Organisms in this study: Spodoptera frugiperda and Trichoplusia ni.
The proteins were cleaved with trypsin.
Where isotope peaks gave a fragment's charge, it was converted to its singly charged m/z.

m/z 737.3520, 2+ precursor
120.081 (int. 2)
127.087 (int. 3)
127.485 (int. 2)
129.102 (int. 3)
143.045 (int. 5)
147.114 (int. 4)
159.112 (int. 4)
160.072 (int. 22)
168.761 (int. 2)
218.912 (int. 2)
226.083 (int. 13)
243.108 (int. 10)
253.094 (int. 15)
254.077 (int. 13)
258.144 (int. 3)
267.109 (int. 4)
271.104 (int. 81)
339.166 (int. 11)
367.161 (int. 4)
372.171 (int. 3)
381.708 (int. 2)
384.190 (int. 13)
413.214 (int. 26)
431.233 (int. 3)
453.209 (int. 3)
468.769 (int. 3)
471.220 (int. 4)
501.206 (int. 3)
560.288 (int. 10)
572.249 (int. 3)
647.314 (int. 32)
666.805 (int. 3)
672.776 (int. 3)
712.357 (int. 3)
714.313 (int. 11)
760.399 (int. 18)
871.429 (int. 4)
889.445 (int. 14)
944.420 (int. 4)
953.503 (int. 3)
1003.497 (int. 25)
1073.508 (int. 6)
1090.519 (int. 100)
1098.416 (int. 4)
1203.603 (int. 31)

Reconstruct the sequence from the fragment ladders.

Neutral mass 1472.689 Da (precursor m/z 737.3520, 2+).

y-ion series, C-terminus onward, starting at 19.018 (water plus a proton):
y1 147.114: +128.096 = K
y3 413.214: +266.100 = a gap consistent with E + H
y4 560.288: +147.074 = F
y5 647.314: +87.026 = S
y6 760.399: +113.085 = L/I
y7 889.445: +129.046 = E
y8 1003.497: +114.052 = N
y9 1090.519: +87.022 = S
y10 1203.603: +113.084 = L/I
Delta (MH+ - last y): 270.09 = an unassigned stretch

The b series is read from the N-terminus and starts from a proton (1.007):
b1 143.045: +142.038 = N with the terminal +27.99
b2 271.104: +128.059 = Q
b3 384.190: +113.086 = L/I
b4 471.220: +87.030 = S
b6 714.313: +243.093 = a gap consistent with D + Q, or E + N, or G + W

These singly charged ions give only part of the sequence: [Formyl]-NQLSNELSF<gap 266.100>K. Read L as L or I.

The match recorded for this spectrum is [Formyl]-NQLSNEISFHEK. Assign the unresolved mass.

The gap of 266.100 is HE, calculated 266.102.
Peptide mass: 1472.690 Da (calculated).

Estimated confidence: 0.85
Marked peaks:
  120.081 imm F
  129.102 y1-H2O
  143.045 b1
  147.114 y1
  243.108 a2
  253.094 b2-H2O
  254.077 b2-NH3
  258.144 y2-H2O
  267.109 int. HE
  271.104 b2
  367.161 b3-NH3
  384.190 b3
  413.214 y3
  453.209 b4-H2O
  471.220 b4
  560.288 y4
  647.314 y5
  714.313 b6
  760.399 y6
  871.429 y7-H2O
  889.445 y7
  1003.497 y8
  1073.508 y9-NH3
  1090.519 y9
  1203.603 y10